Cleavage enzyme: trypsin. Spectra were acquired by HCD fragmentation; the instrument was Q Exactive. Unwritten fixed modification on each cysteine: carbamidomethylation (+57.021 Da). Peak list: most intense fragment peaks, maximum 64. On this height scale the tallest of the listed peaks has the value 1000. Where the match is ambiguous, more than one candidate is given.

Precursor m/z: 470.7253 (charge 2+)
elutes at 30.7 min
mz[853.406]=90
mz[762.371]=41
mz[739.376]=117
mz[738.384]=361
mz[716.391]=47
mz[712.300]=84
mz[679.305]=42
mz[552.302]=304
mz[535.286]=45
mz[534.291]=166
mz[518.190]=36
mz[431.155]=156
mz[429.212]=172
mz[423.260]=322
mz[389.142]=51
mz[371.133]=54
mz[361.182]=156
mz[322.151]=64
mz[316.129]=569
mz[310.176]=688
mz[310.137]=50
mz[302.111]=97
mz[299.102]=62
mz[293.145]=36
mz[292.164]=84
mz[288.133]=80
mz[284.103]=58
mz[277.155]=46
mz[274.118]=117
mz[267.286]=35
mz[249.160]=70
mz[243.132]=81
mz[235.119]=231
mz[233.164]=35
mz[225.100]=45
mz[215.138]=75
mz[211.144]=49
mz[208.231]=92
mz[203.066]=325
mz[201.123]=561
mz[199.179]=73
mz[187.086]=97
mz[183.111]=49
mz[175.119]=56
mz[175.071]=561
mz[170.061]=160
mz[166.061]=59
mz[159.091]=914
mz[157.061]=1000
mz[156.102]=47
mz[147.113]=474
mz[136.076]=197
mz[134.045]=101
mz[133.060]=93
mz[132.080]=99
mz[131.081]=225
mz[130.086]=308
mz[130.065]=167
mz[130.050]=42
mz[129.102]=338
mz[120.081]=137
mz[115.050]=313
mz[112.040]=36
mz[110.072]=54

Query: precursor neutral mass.
939.436 Da, i.e. (m/z − 1.00728) × 2.

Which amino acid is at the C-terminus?
K, lysine.

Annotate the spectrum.
- y1, 147.113
- y2, 310.176
- y3, 423.260
- y4, 552.302
- y5, 738.384
- y6, 853.406
- b2, 203.066
- b3, 389.142
- b4, 518.190
- y1-H2O, 129.102
- y1-NH3, 130.086
- y2-H2O, 292.164
- y4-H2O, 534.291
- y5-NH3 2+, 361.182
- b3-H2O, 371.133
- a2, 175.071
- internal-EI-CO, 215.138
- internal-EI, 243.132
- internal-IY-CO, 249.160
- internal-DW-CO, 274.118
- internal-IY, 277.155
- internal-WE-CO, 288.133
- internal-DW, 302.111
- internal-WE, 316.129
- internal-WEI, 429.212
- internal-DWE, 431.155
- Y immonium, 136.076
- W immonium, 159.091

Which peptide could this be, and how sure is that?
#1 SDWEIYK	secure

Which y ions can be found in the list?
y1, y2, y3, y4, y5 and y6.